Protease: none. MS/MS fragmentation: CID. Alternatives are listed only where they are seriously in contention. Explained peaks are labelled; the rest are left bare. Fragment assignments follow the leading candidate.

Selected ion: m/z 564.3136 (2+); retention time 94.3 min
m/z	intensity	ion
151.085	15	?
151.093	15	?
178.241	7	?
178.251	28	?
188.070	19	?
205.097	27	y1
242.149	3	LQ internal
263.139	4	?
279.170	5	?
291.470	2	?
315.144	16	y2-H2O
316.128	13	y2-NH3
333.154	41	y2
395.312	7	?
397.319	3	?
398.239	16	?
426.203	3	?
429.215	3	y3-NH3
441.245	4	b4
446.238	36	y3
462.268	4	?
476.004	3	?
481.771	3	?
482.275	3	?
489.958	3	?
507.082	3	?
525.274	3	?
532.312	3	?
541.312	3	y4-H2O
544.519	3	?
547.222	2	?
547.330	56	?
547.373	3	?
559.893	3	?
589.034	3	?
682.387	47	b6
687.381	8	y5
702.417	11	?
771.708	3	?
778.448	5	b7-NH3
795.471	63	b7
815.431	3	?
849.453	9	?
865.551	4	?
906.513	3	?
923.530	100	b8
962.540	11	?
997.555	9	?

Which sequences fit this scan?
QALQQLLQW (firm, 99%)

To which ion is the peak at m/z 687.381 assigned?
The m/z 687.381 peak is y5, meaning the last 5 residues (QLLQW), charge 1+.

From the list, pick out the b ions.
b4, b6, b7 and b8.

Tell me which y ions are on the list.
y1, y2, y3 and y5.

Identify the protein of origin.
Mediator of RNA polymerase II transcription subunit 16 (MED16, Q9Y2X0), residues 612 to 620.